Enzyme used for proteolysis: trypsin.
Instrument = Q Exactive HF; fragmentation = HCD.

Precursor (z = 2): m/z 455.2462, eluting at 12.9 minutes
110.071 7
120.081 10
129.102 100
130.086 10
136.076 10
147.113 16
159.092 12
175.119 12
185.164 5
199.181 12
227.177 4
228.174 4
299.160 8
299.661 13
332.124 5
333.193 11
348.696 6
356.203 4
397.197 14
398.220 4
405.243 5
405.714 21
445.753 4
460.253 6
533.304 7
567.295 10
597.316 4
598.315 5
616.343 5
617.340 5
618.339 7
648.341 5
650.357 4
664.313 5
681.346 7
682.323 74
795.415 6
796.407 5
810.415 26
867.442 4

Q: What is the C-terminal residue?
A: Lysine, i.e. K.

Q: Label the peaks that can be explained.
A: 120.081 Imm-F, 129.102 y1-H2O, 130.086 y1-NH3, 147.113 y1, 159.092 Imm-W, 228.174 b2, 333.193 y2, 397.197 y6-NH3++, 405.714 y6++, 567.295 y4, 664.313 y5-H2O, 682.323 y5, 810.415 y6

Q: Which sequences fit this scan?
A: VKDSFWK (confidence 99%)

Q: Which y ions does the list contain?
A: y1, y2, y4, y5 and y6.